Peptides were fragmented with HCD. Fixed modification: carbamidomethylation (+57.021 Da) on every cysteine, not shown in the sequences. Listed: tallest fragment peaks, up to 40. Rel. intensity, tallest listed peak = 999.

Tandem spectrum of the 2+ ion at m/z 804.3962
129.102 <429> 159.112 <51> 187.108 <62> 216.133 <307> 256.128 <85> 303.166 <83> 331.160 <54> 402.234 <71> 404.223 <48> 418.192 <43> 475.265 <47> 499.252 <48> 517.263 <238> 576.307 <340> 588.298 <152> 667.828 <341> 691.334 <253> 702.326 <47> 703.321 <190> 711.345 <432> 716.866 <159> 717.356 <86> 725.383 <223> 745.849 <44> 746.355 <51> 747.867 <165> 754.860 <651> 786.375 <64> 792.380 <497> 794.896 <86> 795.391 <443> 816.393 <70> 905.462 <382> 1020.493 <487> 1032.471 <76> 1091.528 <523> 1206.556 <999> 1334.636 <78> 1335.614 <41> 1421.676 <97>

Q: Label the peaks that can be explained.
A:
* 404.223 = y3
* 475.265 = y4
* 576.307 = y5
* 691.334 = y6
* 792.380 = y7
* 905.462 = y8
* 1020.493 = y9
* 1091.528 = y10
* 1206.556 = y11
* 1334.636 = y12
* 667.828 = y12^2+
* 1421.676 = y13
* 711.345 = y13^2+
* 754.860 = y14^2+
* 187.108 = b2
* 402.234 = b4
* 517.263 = b5
* 588.298 = b6
* 703.321 = b7
* 1032.471 = b10
* 745.849 = y14-H2O^2+
* 746.355 = y14-NH3^2+
* 256.128 = b3-H2O
* 499.252 = b5-H2O
* 159.112 = a2
* 795.391 = precursor-H2O^2+
* 216.133 = internal-SK
* 303.166 = internal-SSK
* 331.160 = internal-SKD
* 418.192 = internal-SSKD

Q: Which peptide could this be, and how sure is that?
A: VSSKDADLTDTAQTR
Reliability: very strong, 99%

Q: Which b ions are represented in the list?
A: b2, b4, b5, b6, b7 and b10.

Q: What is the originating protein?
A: GDP-L-fucose synthase (GFUS, Q13630), residues 41 to 55.

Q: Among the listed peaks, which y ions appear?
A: y3, y4, y5, y6, y7, y8, y9, y10, y11, y12, y13 and y14.